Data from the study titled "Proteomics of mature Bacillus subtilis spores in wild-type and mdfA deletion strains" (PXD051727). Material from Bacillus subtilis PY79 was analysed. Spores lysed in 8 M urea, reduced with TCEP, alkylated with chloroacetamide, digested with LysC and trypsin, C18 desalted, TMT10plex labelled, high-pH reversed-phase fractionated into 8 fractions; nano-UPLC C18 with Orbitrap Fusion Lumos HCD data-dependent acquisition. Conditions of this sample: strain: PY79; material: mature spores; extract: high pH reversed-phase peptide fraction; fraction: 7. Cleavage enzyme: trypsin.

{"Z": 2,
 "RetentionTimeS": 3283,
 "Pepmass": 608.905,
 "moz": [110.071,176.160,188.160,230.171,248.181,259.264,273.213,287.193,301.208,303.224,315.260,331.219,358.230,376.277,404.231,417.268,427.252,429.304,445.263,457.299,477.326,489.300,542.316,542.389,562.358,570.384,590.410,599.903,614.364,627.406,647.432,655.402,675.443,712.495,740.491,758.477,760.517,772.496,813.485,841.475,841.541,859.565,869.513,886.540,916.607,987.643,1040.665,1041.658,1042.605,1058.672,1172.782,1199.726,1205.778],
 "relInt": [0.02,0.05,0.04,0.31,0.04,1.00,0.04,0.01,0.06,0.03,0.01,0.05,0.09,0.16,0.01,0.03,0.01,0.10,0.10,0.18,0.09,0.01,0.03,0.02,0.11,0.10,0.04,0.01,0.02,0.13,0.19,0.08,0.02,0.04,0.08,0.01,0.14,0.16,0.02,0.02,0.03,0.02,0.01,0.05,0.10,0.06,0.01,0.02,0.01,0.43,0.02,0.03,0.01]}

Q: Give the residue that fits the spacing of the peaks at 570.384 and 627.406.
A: The observed gap, 57.022, agrees with the residue mass of glycine (G), 57.021.

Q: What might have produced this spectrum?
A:
#1 [TMT6plex]-AGVIGLTK[TMT6plex]	99%

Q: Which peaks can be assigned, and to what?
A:
tag ion 230.171
y4 647.432
b3 457.299
y1 376.277
y5 760.517
b5 627.406
y7 916.607
a3 429.304
b4 570.384
b2 358.230
y2 477.326
b6 740.491
b1 301.208
a1 273.213
y3 590.410
a6 712.495
b7 841.541
a4 542.389
prec-H2O(2+) 599.903

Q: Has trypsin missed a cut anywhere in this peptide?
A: Zero missed sites.

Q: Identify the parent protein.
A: 3-oxoacyl-[acyl-carrier-protein] reductase FabG (fabG, P51831), residues 159 to 166.

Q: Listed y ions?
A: y1, y2, y3, y4, y5 and y7.

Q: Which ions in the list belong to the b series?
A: b1, b2, b3, b4, b5, b6 and b7.